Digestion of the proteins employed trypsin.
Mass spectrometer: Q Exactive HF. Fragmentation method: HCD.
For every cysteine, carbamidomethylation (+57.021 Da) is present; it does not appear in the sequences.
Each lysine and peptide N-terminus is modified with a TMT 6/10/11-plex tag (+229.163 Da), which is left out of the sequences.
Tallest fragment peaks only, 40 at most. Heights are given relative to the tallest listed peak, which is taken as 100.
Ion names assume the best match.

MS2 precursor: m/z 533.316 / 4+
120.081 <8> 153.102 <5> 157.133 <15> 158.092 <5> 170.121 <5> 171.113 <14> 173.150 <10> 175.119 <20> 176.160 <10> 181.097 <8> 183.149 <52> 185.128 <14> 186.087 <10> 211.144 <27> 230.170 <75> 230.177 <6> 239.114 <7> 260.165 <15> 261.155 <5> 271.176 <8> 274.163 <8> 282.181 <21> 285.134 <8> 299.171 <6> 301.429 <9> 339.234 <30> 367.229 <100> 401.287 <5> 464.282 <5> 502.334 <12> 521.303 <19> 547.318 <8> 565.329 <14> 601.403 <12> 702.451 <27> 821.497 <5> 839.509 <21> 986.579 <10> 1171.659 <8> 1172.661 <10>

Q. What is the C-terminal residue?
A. The residue is arginine (R).

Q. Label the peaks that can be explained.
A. {"y1": 175.119, "y3": 401.287, "y4": 502.334, "y5": 601.403, "y6": 702.451, "y7": 839.509, "y8": 986.579, "y10": 1171.659, "b1": 367.229, "b2": 464.282, "b3": 565.329, "y1-17": 158.092, "y2-17": 271.176, "y7-18": 821.497, "b3-18": 547.318, "b3-18^2+": 274.163, "a1": 339.234, "LA-28 internal": 157.133, "LG internal": 171.113, "PL-28 internal": 183.149, "LA internal": 185.128, "GQ internal": 186.087, "PL internal": 211.144, "HT internal": 239.114, "PLA internal": 282.181, "FH internal": 285.134, "LGQ internal": 299.171, "imm. F": 120.081, "tag ion": 230.170, "y10 M+1": 1172.661}

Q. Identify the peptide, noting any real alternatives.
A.
- HPTPLALGQFHTVTLLR | 0.99

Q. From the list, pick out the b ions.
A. b1, b2 and b3.

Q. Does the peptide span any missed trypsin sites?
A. No missed cleavages.